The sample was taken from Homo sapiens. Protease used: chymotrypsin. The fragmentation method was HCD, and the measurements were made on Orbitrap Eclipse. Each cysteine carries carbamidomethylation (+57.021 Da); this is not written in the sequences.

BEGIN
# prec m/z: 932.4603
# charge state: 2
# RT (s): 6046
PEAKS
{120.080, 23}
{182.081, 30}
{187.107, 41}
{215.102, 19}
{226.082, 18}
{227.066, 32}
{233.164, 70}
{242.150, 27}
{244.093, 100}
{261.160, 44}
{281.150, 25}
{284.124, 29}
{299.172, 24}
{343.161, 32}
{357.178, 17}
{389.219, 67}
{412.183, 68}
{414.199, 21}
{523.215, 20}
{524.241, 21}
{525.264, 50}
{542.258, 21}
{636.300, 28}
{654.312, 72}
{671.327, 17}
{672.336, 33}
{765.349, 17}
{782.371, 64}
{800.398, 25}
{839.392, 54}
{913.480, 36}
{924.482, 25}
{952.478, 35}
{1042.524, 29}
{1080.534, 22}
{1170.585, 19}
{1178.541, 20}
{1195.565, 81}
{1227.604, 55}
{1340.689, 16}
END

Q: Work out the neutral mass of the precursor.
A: Take the m/z, subtract 1.00728, multiply what remains by 2, and you get 1862.906 Da.

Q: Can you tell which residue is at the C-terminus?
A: Tyrosine (Y).

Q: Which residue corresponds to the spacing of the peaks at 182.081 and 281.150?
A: The spacing of 99.069 matches valine (V), whose residue mass is 99.068.

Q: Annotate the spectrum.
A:
int QD: 244.09
int PGEQLE: 654.31
a2: 233.16
int QPGE: 412.18
b3: 389.22
b11: 1227.60
int PGEQL: 525.26
b2: 261.16
int DV-CO: 187.11
b8: 913.48
b6: 672.34
int QDV: 343.16
y1: 182.08
int PGE: 284.12
b9: 1042.52
int LQ: 242.15
y2: 281.15
b7: 800.40
int QGI: 299.17
Imm-F: 120.08
int GIQD: 414.20
y4: 524.24
b10: 1170.59
int DV: 215.10
int IQD: 357.18
b12: 1340.69

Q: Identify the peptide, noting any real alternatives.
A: FLQPGEQLEQGIQDVY
How sure: 99%
Other candidates: none

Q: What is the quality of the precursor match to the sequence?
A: Compared with the calculated m/z (932.4598), the error amounts to +0.5 ppm.

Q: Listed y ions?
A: y1, y2 and y4.

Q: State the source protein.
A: Major vault protein (MVP, Q14764), residues 309 to 324.